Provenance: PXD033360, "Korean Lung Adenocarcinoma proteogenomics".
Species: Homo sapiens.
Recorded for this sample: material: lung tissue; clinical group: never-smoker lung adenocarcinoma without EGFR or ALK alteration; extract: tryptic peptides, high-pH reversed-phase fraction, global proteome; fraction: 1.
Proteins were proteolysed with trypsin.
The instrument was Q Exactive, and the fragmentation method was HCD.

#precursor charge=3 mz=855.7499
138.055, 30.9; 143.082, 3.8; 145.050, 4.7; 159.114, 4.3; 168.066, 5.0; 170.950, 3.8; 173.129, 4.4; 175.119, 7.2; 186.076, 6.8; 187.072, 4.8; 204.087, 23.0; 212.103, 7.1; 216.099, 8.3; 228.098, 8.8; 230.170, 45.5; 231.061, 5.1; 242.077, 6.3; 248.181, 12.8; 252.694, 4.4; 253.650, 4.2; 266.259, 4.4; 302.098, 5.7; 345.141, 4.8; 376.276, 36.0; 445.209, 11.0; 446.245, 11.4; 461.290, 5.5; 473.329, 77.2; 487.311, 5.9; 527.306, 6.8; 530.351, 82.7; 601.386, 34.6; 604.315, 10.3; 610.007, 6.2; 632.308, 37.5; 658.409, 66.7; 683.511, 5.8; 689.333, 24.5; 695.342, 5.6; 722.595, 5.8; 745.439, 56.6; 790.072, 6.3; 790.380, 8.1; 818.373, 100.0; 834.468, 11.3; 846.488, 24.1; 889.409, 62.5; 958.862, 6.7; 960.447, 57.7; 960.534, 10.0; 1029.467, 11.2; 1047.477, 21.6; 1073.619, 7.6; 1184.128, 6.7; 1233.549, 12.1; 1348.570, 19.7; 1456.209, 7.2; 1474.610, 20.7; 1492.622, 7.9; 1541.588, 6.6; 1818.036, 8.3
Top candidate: [TMT6plex]-SEGEGEAASADDGSLNTSGAGPK[TMT6plex] [very high, 99%]
Mods: a TMT 6/10/11-plex tag on the N-terminus and a TMT 6/10/11-plex tag on K23
Calculated mass: 2564.2244 Da
Explained intensity: 78%
Bond coverage: 18 of 22
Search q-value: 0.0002
Protein match: BRISC and BRCA1-A complex member 1 (BABAM1, Q9NWV8)
Location: 49-71
Taxon: Homo sapiens
Peak identities:
138.055, 30.9 <?>; 143.082, 3.8 <internal AA>; 145.050, 4.7 <?>; 159.114, 4.3 <?>; 168.066, 5.0 <?>; 170.950, 3.8 <?>; 173.129, 4.4 <?>; 175.119, 7.2 <?>; 186.076, 6.8 <?>; 187.072, 4.8 <internal EG>; 204.087, 23.0 <?>; 212.103, 7.1 <?>; 216.099, 8.3 <internal NT>; 228.098, 8.8 <?>; 230.170, 45.5 <tag ion>; 231.061, 5.1 <internal DD>; 242.077, 6.3 <?>; 248.181, 12.8 <?>; 252.694, 4.4 <?>; 253.650, 4.2 <?>; 266.259, 4.4 <?>; 302.098, 5.7 <internal ADD>; 345.141, 4.8 <internal ASAD>; 376.276, 36.0 <y(1)>; 445.209, 11.0 <?>; 446.245, 11.4 <b(2)>; 461.290, 5.5 <?>; 473.329, 77.2 <y(2)>; 487.311, 5.9 <?>; 527.306, 6.8 <?>; 530.351, 82.7 <y(3)>; 601.386, 34.6 <y(4)>; 604.315, 10.3 <a(4)>; 610.007, 6.2 <?>; 632.308, 37.5 <b(4)>; 658.409, 66.7 <y(5)>; 683.511, 5.8 <?>; 689.333, 24.5 <b(5)>; 695.342, 5.6 <?>; 722.595, 5.8 <?>; 745.439, 56.6 <y(6)>; 790.072, 6.3 <?>; 790.380, 8.1 <a(6)>; 818.373, 100.0 <b(6)>; 834.468, 11.3 <?>; 846.488, 24.1 <y(7)>; 889.409, 62.5 <b(7)>; 958.862, 6.7 <?>; 960.447, 57.7 <b(8)>; 960.534, 10.0 <y(8)>; 1029.467, 11.2 <b(9)-18>; 1047.477, 21.6 <b(9)>; 1073.619, 7.6 <y(9)>; 1184.128, 6.7 <?>; 1233.549, 12.1 <b(11)>; 1348.570, 19.7 <b(12)>; 1456.209, 7.2 <?>; 1474.610, 20.7 <b(14)-18>; 1492.622, 7.9 <b(14)>; 1541.588, 6.6 <?>; 1818.036, 8.3 <?>